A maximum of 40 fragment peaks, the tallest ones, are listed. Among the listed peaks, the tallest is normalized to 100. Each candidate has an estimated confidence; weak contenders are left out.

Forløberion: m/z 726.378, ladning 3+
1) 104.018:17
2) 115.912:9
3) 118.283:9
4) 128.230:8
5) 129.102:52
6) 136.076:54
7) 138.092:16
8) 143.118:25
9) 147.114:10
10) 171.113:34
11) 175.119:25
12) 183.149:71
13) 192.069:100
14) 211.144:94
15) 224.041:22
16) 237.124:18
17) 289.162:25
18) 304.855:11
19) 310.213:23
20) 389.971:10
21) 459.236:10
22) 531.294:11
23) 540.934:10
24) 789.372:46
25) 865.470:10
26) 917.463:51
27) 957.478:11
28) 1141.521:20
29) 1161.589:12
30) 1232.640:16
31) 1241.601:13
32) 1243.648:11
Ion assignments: 175.119: y1+ +R, 289.162: y2+ +N, 531.294: y4+ +LE, 789.372: y6+ +EE, 917.463: y7+ +K, 459.236: y7++, 1161.589: b10+, 1241.601: y10-H2O+, 237.124: a2+, 136.076: immonium Y
Likeliest peptide: YTVDRLGLENVKEELENR
Confidence: 90%
Monoisotopic mass: 2176.1124 Da
Backbone bonds with an ion: 6 of 17
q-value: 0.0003
Species: Bacillus subtilis
Precursor neutral mass: 2176.112 Da

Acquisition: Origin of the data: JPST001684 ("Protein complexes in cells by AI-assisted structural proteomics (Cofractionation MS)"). The sample under study is from Bacillus subtilis subsp. subtilis str. 168. Conditions of this sample: strain: 168. Proteins were digested with trypsin. Spectrometer: Q Exactive.